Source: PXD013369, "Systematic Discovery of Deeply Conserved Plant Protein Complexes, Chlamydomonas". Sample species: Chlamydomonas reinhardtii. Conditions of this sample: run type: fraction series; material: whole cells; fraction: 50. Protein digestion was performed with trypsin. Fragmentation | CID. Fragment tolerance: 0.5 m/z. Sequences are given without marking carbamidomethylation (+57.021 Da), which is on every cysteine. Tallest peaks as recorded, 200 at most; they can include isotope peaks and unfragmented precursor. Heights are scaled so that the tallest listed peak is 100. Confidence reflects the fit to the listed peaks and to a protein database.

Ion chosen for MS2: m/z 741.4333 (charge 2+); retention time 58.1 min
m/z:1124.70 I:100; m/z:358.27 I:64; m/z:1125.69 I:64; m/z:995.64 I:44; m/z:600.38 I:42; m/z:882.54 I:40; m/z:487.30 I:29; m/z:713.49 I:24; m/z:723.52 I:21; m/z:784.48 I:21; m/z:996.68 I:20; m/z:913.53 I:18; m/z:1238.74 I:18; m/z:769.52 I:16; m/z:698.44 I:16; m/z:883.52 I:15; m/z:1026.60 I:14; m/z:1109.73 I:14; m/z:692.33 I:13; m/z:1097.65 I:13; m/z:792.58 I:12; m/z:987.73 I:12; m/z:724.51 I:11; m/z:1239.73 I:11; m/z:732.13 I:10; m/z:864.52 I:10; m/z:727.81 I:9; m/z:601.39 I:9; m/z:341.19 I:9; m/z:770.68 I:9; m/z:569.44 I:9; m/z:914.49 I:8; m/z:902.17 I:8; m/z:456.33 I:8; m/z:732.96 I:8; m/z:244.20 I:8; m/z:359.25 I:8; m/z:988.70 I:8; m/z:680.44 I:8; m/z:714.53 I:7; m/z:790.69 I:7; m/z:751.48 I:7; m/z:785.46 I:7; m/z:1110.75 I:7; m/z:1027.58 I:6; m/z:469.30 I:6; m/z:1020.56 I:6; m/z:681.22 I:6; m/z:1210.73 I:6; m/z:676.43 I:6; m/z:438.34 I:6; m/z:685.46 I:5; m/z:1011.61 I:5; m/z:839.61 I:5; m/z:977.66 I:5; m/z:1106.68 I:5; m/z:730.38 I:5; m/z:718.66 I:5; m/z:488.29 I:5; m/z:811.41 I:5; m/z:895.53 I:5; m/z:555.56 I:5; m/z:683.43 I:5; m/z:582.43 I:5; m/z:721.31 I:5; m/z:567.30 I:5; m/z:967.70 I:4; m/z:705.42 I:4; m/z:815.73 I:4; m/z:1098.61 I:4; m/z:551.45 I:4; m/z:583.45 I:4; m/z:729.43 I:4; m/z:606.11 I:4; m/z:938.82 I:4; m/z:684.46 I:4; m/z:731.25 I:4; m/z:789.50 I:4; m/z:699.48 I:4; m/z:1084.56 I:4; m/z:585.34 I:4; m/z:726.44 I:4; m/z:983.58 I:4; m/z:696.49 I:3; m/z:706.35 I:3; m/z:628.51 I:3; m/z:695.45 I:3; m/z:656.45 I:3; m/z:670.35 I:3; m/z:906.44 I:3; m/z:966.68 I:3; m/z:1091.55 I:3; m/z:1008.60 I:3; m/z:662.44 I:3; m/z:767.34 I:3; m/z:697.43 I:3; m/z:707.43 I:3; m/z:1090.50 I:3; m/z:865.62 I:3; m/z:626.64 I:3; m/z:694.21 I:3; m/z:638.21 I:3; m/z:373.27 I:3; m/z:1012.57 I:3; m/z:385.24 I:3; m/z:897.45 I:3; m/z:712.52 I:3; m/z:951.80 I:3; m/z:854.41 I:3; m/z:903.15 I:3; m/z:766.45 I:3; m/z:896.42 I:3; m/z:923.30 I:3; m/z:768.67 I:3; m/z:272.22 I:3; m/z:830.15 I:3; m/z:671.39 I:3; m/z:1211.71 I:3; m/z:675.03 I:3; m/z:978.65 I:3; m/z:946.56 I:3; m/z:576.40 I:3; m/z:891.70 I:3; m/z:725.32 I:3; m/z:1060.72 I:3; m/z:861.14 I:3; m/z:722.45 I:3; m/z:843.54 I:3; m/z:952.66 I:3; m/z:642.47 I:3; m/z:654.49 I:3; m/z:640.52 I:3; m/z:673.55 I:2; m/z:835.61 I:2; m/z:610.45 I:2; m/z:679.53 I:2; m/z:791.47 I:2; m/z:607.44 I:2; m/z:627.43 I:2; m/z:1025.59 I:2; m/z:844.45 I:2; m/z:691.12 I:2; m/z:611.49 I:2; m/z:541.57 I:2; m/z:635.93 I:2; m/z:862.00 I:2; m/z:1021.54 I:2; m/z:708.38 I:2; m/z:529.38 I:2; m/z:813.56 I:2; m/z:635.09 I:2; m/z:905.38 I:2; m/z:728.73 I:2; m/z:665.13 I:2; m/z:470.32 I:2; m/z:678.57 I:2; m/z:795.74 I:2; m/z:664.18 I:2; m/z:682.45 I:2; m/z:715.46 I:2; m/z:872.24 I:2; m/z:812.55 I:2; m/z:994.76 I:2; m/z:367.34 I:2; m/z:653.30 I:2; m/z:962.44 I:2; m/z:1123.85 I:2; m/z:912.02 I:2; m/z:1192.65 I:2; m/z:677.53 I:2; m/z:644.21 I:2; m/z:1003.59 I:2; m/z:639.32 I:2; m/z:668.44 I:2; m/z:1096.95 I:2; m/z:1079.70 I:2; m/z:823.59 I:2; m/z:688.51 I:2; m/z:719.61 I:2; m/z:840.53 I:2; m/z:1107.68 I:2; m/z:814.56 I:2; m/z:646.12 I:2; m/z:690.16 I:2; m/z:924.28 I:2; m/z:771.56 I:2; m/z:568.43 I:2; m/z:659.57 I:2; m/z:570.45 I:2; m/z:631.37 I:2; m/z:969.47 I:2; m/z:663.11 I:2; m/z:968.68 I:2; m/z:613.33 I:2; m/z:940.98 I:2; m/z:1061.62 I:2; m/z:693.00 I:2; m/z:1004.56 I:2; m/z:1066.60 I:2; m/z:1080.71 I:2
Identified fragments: 358.27 -> y3+; 487.30 -> y4+; 600.38 -> y5+; 713.49 -> y6+; 784.48 -> y7+; 913.53 -> y8+; 1026.60 -> y9+; 1097.65 -> y10+; 272.22 -> b3+; 385.24 -> b4+; 456.33 -> b5+; 569.44 -> b6+; 698.44 -> b7+; 769.52 -> b8+; 882.54 -> b9+; 995.64 -> b10+; 1124.70 -> b11+; 1238.74 -> b12+; 341.19 -> y3-NH3+; 469.30 -> y4-H2O+; 695.45 -> y6-H2O+; 766.45 -> y7-H2O+; 895.53 -> y8-H2O+; 1008.60 -> y9-H2O+; 438.34 -> b5-H2O+; 680.44 -> b7-H2O+; 751.48 -> b8-H2O+; 864.52 -> b9-H2O+; 977.66 -> b10-H2O+; 1106.68 -> b11-H2O+; 359.25 -> y3+ M+1; 488.29 -> y4+ M+1; 570.45 -> b6+ M+1; 601.39 -> y5+ M+1; 699.48 -> b7+ M+1; 714.53 -> y6+ M+1; 770.68 -> b8+ M+1; 785.46 -> y7+ M+1; 865.62 -> b9-H2O+ M+1; 883.52 -> b9+ M+1; 914.49 -> y8+ M+1; 978.65 -> b10-H2O+ M+1; 996.68 -> b10+ M+1; 1027.58 -> y9+ M+1; 1098.61 -> y10+ M+1; 1107.68 -> b11-H2O+ M+1; 1125.69 -> b11+ M+1; 1239.73 -> b12+ M+1
Candidate sequences:
- SALLALEALIENPK [99%]
Molecular formula: C67H116N16O21
Calculated monoisotopic mass: 1480.8501 Da
Bonds covered: 10 of 13
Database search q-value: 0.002
Taxon: Chlamydomonas reinhardtii
Specificity: one end was not made by the enzyme
Stretches of unproven order: S1-L3, P13-K14